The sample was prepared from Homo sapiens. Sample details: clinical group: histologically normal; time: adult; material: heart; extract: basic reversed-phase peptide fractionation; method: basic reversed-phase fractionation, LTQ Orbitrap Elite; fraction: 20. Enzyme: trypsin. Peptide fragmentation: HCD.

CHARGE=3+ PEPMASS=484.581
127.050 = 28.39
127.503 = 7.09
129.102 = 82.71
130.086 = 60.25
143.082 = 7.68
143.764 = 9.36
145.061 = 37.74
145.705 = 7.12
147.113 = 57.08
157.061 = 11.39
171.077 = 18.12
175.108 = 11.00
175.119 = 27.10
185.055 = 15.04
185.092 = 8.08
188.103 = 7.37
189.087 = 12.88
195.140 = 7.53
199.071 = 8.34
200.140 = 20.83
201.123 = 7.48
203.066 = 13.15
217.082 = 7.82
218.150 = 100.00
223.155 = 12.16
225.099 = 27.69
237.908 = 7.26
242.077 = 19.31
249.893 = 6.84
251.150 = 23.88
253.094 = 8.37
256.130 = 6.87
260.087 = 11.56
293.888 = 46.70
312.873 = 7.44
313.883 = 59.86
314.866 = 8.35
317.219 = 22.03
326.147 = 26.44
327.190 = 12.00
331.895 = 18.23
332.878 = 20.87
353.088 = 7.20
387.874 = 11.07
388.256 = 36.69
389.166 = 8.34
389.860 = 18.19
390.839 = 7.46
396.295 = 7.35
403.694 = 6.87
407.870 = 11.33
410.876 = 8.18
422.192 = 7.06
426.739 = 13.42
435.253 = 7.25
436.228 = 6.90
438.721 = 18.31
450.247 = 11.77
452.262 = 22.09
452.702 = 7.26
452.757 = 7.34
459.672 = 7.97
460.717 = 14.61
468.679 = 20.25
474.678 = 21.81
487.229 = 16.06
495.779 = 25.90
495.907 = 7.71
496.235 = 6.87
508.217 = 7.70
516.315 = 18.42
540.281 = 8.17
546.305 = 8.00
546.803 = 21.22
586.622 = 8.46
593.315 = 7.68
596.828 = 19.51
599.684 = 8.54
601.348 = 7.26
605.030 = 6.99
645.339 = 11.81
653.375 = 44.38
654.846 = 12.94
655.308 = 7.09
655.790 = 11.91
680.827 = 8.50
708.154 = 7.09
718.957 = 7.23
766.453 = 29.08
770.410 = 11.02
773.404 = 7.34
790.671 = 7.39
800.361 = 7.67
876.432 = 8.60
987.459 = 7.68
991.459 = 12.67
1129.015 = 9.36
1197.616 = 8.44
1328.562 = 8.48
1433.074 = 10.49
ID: GSN[Deamidated]TTSHLHQAVAK
ID confidence: very strong, 99%
Mods: deamidation on N3
Formula: C60H98N20O22
Theoretical neutral mass: 1450.7165 Da
Share of listed intensity explained: 44%
Bonds covered: 12 of 13
Order not fixed by the main ion series: G1-S2
Marked peaks: 127.050: b2-H2O; 129.102: y1-H2O; 130.086: y1-NH3; 145.061: b2; 147.113: y1; 200.140: y2-H2O; 201.123: y2-NH3; 218.150: y2; 242.077: b3-H2O; 260.087: b3; 317.219: y3; 326.147: int(TSH); 327.190: y6++; 388.256: y4; 436.228: int(HQAV); 450.247: int(LHQA); 452.262: y8++; 495.779: y9++; 516.315: y5; 546.305: y10++; 596.828: y11++; 645.339: y12-H2O++; 653.375: y6; 766.453: y7